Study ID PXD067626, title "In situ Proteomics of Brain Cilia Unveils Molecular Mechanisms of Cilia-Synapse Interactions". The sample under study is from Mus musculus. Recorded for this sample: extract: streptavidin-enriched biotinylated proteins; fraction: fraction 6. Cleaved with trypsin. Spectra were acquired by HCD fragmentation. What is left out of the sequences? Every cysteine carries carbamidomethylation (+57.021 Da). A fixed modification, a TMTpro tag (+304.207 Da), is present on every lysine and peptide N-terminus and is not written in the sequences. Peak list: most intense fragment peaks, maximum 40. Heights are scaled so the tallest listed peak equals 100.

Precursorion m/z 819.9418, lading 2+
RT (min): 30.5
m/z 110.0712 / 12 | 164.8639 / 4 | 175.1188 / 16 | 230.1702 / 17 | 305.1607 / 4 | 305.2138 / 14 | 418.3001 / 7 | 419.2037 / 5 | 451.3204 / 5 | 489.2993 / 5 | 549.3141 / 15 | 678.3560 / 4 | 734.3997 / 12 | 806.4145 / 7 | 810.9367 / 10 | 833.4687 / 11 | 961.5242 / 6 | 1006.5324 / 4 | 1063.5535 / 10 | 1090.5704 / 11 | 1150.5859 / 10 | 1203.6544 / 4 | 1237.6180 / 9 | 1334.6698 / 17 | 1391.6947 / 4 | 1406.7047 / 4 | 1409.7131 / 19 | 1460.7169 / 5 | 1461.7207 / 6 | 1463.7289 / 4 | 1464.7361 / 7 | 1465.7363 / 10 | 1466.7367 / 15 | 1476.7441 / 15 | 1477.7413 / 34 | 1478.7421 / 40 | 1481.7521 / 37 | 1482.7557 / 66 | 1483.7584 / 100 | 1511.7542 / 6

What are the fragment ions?
175.1188 [y1 +R], 549.3141 [y4 +LNF], 678.3560 [y5 +E], 806.4145 [y6 +Q], 1006.5324 [y8 +TV], 1063.5535 [y9 +G], 1150.5859 [y10 +S], 1237.6180 [y11 +S], 489.2993 [b2 +PS], 734.3997 [b5 +SGT], 833.4687 [b6 +V], 961.5242 [b7 +Q], 1090.5704 [b8 +E], 1203.6544 [b9 +L], 305.1607 [y2-NH3], 419.2037 [y3-NH3], 810.9367 [precursor-H2O++], 305.2138 [whole tag]

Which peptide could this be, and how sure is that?
PSSGTVQELNFR
Assignment confidence: confident

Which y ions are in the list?
y1, y4, y5, y6, y8, y9, y10 and y11.

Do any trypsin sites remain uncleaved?
None present.

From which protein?
Acetyl-CoA carboxylase 1 (Acaca, Q5SWU9), residues 520 to 531; it is shared, with other genes numbering 1.